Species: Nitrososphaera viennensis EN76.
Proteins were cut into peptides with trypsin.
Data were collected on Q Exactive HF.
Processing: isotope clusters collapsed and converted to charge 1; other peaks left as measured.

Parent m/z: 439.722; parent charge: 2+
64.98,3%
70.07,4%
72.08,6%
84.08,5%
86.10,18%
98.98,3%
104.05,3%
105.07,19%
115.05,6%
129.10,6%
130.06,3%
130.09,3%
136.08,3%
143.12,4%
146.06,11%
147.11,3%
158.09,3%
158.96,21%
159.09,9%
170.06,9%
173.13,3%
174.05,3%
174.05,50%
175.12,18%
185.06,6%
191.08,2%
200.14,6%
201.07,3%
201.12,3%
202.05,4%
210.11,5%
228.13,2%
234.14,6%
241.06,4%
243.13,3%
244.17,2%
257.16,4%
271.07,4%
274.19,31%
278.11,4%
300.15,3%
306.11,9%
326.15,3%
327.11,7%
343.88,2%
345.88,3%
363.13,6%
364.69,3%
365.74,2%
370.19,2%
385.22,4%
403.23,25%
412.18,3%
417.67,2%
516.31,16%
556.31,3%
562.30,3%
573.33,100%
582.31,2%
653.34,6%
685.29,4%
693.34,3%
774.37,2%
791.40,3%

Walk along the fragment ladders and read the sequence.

Since the precursor at m/z 439.722 has charge 2+, its neutral mass is 877.429 Da.

From a start of water plus a proton (19.018), the y ions read from the C-terminal end:
y1 175.12: +156.10 = R
y2 274.19: +99.07 = V
y3 403.23: +129.04 = E
y4 516.31: +113.08 = L/I
y5 573.33: +57.02 = G
y? 791.40: +218.07 = tentatively A + M(+15.99), or M + S, order unknown
Delta mass, final y ion to intact peptide (MH+): 87.04 = S

b series, read from the N-terminus, starting from a proton (1.007):
b? 306.11: +305.10 = a gap, left open
b? 363.13: +57.02 = G

Putting the steps together: S[gap 218.07]GLEVR. This is not a full sequence. Mass does not tell L from I, so L stands for either.

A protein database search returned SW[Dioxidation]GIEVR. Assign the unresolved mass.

W[Dioxidation] accounts for the 218.07 gap (calc. 218.069).
The peptide's calculated mass is 877.429 Da.

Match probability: 0.90
Assignments: Imm-V (72.08), Imm-L/I (86.10), y1-NH3+ (158.09), Imm-W (159.09), y1+ (175.12), internal IE (243.13), y2-NH3+ (257.16), y2+ (274.19), a2+ (278.11), internal GIE (300.15), b2+ (306.11), b3+ (363.13), y3-H2O+ (385.22), y3+ (403.23), y4+ (516.31), y5-NH3+ (556.31), y5+ (573.33), y6-NH3+ (774.37), y6+ (791.40)